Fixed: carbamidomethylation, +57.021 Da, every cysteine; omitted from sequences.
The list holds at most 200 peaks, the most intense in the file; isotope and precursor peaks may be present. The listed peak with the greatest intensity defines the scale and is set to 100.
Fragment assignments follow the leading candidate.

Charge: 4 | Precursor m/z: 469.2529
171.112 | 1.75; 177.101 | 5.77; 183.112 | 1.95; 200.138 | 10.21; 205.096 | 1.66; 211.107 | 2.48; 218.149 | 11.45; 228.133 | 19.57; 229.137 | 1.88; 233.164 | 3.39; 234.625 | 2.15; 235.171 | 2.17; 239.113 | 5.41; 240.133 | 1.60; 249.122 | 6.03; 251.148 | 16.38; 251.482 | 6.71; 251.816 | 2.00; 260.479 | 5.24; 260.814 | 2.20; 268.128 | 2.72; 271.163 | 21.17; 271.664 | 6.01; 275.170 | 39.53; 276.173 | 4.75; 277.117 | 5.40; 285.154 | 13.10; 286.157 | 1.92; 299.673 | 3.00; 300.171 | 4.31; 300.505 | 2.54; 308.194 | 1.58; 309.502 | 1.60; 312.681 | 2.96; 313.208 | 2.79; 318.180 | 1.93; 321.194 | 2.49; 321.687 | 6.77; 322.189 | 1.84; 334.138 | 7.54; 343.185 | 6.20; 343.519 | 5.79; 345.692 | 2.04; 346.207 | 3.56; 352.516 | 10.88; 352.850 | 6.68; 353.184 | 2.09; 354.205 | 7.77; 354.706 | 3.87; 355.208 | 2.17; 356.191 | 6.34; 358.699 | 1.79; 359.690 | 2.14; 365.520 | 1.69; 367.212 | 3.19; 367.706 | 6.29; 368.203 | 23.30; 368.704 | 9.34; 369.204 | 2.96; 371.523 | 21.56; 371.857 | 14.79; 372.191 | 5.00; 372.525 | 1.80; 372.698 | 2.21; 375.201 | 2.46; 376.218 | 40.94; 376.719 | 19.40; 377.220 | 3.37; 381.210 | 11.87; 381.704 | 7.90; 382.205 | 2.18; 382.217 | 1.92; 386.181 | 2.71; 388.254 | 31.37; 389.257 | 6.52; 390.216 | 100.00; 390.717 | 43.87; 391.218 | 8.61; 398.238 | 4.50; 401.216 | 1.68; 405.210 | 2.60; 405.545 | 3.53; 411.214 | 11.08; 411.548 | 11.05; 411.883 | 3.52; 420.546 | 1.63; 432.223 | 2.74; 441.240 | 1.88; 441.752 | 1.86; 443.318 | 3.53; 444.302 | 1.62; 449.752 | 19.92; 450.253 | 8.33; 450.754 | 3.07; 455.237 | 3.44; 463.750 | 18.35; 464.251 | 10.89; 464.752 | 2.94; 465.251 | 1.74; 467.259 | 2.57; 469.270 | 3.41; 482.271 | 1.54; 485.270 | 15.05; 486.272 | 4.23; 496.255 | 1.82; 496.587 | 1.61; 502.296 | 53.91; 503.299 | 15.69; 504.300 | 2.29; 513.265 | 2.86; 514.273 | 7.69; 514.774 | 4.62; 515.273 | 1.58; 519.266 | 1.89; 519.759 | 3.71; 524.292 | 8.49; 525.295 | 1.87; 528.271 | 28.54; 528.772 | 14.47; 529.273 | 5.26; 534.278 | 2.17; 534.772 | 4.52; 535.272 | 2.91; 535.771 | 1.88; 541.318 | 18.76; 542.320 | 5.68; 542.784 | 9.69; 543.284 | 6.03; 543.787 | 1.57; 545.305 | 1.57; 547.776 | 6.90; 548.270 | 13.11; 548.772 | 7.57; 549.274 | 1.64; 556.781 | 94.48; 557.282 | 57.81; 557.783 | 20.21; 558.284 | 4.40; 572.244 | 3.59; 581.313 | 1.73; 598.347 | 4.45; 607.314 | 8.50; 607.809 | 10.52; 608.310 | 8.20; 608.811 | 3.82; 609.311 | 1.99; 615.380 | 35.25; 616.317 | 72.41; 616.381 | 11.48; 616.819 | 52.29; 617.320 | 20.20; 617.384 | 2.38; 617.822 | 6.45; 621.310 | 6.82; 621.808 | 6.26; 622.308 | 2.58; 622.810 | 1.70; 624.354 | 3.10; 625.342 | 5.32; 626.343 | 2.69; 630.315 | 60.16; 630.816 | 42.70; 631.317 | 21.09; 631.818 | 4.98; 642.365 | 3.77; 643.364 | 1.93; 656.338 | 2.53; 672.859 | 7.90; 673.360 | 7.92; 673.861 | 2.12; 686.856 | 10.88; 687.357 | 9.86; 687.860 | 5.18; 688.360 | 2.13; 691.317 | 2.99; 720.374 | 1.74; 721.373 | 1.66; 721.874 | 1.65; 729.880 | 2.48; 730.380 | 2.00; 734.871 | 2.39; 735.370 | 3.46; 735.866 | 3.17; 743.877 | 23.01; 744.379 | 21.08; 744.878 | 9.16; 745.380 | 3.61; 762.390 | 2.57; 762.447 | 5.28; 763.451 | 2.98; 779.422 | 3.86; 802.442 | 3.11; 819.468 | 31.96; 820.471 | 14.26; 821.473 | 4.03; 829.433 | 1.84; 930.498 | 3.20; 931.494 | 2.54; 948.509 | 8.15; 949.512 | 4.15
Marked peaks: [(171.112, "internal LG"), (177.101, "internal GF-CO"), (200.138, "y(2)-H2O"), (205.096, "internal GF"), (218.149, "y(2)"), (228.133, "internal IN"), (229.137, "internal IN 13C"), (239.113, "internal TH"), (249.122, "internal FE-CO"), (260.479, "b(6)+++"), (260.814, "b(6)+++ 13C"), (271.163, "b(4)++"), (271.664, "b(4)++ 13C"), (275.170, "y(3)"), (276.173, "y(3) 13C"), (277.117, "internal FE"), (285.154, "internal NLG"), (286.157, "internal NLG 13C"), (308.194, "y(6)++"), (309.502, "b(7)+++"), (312.681, "b(5)-H2O++"), (313.208, "b(2)"), (318.180, "internal GFI"), (321.687, "b(5)++"), (322.189, "b(5)++ 13C"), (334.138, "internal FEG"), (352.516, "b(8)+++"), (352.850, "b(8)+++ 13C"), (353.184, "b(8)+++ 13C2"), (356.191, "internal NLGA"), (371.523, "b(9)+++"), (371.857, "b(9)+++ 13C"), (372.191, "b(9)+++ 13C2"), (372.525, "b(9)+++ 13C3"), (375.201, "internal FIN"), (381.210, "b(6)-H2O++"), (381.704, "b(6)-NH3++"), (382.205, "b(6)-NH3++ 13C"), (386.181, "internal THF"), (388.254, "y(4)"), (389.257, "y(4) 13C"), (390.216, "b(6)++"), (390.717, "b(6)++ 13C"), (391.218, "b(6)++ 13C2"), (398.238, "internal INLG"), (420.546, "b(10)+++"), (432.223, "internal GFIN"), (455.237, "b(7)-NH3++"), (463.750, "b(7)++"), (464.251, "b(7)++ 13C"), (464.752, "b(7)++ 13C2"), (465.251, "b(7)++ 13C3"), (485.270, "y(5)-NH3"), (486.272, "y(5)-NH3 13C"), (496.255, "b(12)+++"), (496.587, "b(12)+++ 13C"), (502.296, "y(5)"), (503.299, "y(5) 13C"), (504.300, "y(5) 13C2"), (519.266, "b(8)-H2O++"), (519.759, "b(8)-NH3++"), (524.292, "b(4)-NH3"), (525.295, "b(4)-NH3 13C"), (528.271, "b(8)++"), (528.772, "b(8)++ 13C"), (529.273, "b(8)++ 13C2"), (541.318, "b(4)"), (542.320, "b(4) 13C"), (547.776, "b(9)-H2O++"), (548.270, "b(9)-NH3++"), (548.772, "b(9)-NH3++ 13C"), (549.274, "b(9)-NH3++ 13C2"), (556.781, "b(9)++"), (557.282, "b(9)++ 13C"), (557.783, "b(9)++ 13C2"), (558.284, "b(9)++ 13C3"), (615.380, "y(6)"), (616.381, "y(6) 13C"), (617.384, "y(6) 13C2"), (621.310, "b(10)-H2O++"), (621.808, "b(10)-H2O++ 13C"), (622.308, "b(10)-H2O++ 13C2"), (622.810, "b(10)-H2O++ 13C3"), (624.354, "b(5)-H2O"), (625.342, "b(5)-NH3"), (626.343, "b(5)-NH3 13C"), (630.315, "b(10)++"), (630.816, "b(10)++ 13C"), (631.317, "b(10)++ 13C2"), (631.818, "b(10)++ 13C3"), (642.365, "b(5)"), (643.364, "b(5) 13C"), (686.856, "b(11)++"), (687.357, "b(11)++ 13C"), (687.860, "b(11)++ 13C2"), (688.360, "b(11)++ 13C3"), (734.871, "b(12)-H2O++"), (735.370, "b(12)-NH3++"), (735.866, "b(12)-NH3++ 13C"), (743.877, "b(12)++"), (744.379, "b(12)++ 13C"), (744.878, "b(12)++ 13C2"), (745.380, "b(12)++ 13C3"), (762.390, "b(6)-NH3"), (762.447, "y(7)"), (763.451, "y(7) 13C"), (779.422, "b(6)"), (802.442, "y(8)-NH3"), (819.468, "y(8)"), (820.471, "y(8) 13C"), (821.473, "y(8) 13C2"), (930.498, "y(9)-H2O"), (931.494, "y(9)-H2O 13C"), (948.509, "y(9)"), (949.512, "y(9) 13C")]
Peptide: RRLDTHFEGFINLGAK
Probability correct: 0.99
PTMs: none
Calculated mass: 1872.9959 Da
Precursor mass error: -7.1 ppm
Intensity explained: 70%
Cleavages seen: 12 of 15
Measured neutral mass: 1872.982 Da
Stretches of unproven order: L3-D4, A15-K16

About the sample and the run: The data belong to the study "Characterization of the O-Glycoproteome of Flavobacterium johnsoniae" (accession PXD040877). The sample was obtained from Flavobacterium johnsoniae UW101. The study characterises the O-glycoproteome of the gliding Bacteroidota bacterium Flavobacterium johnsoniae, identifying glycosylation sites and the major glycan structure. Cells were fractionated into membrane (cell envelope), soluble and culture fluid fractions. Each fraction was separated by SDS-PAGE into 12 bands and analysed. Experimental condition: strain: UW101; material: soluble fraction; extract: SDS-PAGE gel bands, trypsin digest. Proteins were proteolysed with trypsin. Data acquired on Orbitrap Fusion Lumos.